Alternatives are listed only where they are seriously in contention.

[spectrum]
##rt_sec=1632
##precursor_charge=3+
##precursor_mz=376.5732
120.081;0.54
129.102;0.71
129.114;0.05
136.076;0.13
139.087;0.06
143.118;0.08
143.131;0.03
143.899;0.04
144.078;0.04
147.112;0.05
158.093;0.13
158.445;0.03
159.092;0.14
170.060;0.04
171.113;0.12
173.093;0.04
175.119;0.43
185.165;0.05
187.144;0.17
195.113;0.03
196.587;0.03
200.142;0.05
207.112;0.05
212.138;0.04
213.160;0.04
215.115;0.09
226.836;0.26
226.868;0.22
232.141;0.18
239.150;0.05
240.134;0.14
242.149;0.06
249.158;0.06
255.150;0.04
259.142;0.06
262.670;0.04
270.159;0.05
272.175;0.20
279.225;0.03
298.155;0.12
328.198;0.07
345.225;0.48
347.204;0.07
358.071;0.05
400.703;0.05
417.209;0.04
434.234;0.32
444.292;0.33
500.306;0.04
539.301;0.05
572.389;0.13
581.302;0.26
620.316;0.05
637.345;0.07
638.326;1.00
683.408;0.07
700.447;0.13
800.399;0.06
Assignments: 129.114 -> Imm-R; 158.093 -> b2^2; 159.092 -> Imm-W; 175.119 -> y1; 215.115 -> y2-NH3; 232.141 -> y2; 298.155 -> b2-NH3; 328.198 -> y3-NH3; 345.225 -> y3; 444.292 -> y4; 500.306 -> y8^2; 539.301 -> b4-NH3; 572.389 -> y5; 700.447 -> y6
Sequence: KWIQKVIGR 99%
Chemical formula: C53H90N16O11 | Monoisotopic mass: 1126.6975 Da | Share of listed intensity explained: 30% | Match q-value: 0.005 | Protein match: Prothrombin (F2, F7BFJ1) | Protein positions: 611-619 | Order not fixed by the main ion series: none

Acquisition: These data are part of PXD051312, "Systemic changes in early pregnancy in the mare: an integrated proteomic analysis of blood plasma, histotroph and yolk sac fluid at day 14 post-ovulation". Organism: Equus caballus. Sample details: health: non-pregnant; time: day 14 post-ovulation. Proteolytic enzyme: trypsin. Dissociation method: HCD.